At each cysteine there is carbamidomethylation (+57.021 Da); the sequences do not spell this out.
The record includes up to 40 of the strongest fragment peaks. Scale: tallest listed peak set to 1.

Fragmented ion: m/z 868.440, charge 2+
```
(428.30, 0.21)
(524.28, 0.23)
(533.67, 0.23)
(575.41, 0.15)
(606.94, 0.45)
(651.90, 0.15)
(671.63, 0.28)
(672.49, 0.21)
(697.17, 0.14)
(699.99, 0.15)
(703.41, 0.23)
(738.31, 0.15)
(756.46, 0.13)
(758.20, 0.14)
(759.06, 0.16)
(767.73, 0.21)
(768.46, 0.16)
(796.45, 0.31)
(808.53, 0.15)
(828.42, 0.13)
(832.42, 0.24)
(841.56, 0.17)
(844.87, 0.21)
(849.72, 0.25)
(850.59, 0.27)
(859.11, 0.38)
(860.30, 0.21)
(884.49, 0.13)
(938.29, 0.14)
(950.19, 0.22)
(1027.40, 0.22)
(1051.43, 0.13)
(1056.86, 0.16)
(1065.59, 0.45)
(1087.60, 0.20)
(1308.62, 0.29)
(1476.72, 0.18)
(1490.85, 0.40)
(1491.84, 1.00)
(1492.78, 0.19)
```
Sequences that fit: {"[Gln->pyro-Glu]-QLLADFSCDKFPAIK": "almost certain"}
PTMs: cyclisation to pyroglutamate on the N-terminus
Share of listed intensity explained: 30%
Taxon: Equus caballus
Precursor neutral mass: 1734.865 Da
Residues whose order the peaks leave open: Q1-L2, A4-D5, S7-D9, P12-A13, I14-K15
Fragment matches: y(4) 428.30 | b(5) 524.28 | y(5) 575.41 | y(10)^2 606.94 | y(12)^2 699.99 | y(6) 703.41 | y(13)^2 756.46 | precursor-18^2 859.11 | y(9) 1065.59 | b(11) 1308.62 | b(13) 1476.72

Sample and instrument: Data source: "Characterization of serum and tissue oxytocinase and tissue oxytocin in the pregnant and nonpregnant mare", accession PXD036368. The sample was taken from Equus caballus. The digesting enzyme was trypsin. Instrument of acquisition: Orbitrap Fusion. Fragment m/z values are accurate only to about 0.5.